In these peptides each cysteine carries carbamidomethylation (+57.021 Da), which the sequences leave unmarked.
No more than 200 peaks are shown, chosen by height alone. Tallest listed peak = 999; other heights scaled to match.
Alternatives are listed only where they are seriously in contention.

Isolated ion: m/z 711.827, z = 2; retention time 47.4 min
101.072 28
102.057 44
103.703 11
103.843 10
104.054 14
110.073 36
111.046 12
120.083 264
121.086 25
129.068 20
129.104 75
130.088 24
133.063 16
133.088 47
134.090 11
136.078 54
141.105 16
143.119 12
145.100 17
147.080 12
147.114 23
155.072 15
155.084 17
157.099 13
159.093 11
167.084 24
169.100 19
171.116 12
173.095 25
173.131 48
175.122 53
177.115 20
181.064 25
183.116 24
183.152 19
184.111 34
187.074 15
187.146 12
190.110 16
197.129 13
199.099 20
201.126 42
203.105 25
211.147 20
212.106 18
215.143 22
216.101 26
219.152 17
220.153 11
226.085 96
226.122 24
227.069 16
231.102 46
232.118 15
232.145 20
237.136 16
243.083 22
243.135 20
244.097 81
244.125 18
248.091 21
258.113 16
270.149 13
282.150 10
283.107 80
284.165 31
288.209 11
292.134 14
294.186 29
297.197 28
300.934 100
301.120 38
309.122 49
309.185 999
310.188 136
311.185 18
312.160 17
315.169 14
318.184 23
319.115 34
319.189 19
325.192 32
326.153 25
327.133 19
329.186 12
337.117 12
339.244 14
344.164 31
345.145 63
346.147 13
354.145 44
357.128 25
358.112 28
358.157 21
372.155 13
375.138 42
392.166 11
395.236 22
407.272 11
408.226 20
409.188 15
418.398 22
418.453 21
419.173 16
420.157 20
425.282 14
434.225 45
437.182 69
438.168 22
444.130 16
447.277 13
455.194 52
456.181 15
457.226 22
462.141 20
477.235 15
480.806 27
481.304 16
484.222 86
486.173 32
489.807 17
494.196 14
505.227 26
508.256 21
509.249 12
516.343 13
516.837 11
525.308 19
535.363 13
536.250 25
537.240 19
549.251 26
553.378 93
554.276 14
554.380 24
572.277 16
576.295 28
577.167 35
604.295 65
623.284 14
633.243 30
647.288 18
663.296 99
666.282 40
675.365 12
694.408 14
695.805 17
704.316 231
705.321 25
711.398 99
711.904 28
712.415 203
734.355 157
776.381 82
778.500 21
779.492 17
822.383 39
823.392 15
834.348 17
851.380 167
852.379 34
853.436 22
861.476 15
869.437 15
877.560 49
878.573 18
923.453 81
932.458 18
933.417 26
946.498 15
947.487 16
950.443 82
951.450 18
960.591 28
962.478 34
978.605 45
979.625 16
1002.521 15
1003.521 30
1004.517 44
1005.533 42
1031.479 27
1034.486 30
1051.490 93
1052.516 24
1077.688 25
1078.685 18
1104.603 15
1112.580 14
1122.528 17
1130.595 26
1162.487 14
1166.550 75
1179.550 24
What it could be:
1) ENGATVFGYHVND	0.99
Mods: none
Formula: C62H87N17O22
Backbone bonds with an ion: 9 of 12
From protein: Glucose-1-phosphate thymidylyltransferase (rfbA, A0A2R7ZXY9)
Residues the ladder does not order: E1-N2, H10-V11, N12-D13
Explained peaks: 102.057 -> a1, 110.073 -> imm(H), 120.083 -> imm(F), 121.086 -> imm(F) isotope, 136.078 -> imm(Y), 216.101 -> a2, 226.085 -> b2-H2O, 227.069 -> b2-NH3, 244.097 -> b2, 248.091 -> y2, 283.107 -> b3-H2O, 301.120 -> b3, 329.186 -> internal-GATV, 354.145 -> b4-H2O, 358.157 -> internal-GYH, 372.155 -> b4, 455.194 -> b5-H2O, 456.181 -> b5-NH3, 457.226 -> internal-GYHV, 484.222 -> y4, 505.227 -> internal-FGYH, 572.277 -> b6, 647.288 -> y5, 704.316 -> y6, 705.321 -> y6 isotope, 776.381 -> b8, 834.348 -> y7-NH3, 851.380 -> y7, 852.379 -> y7 isotope, 933.417 -> y8-NH3, 950.443 -> y8, 951.450 -> y8 isotope, 1034.486 -> y9-NH3, 1051.490 -> y9, 1122.528 -> y10, 1179.550 -> y11

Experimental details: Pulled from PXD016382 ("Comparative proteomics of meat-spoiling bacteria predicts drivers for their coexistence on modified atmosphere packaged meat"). Recorded for this sample: material: bacterial cells; medium: meat simulation medium; time: exponential growth phase. The peptides result from digestion with trypsin. Mass spectrometer: Q Exactive HF-X. Fragmentation method: HCD.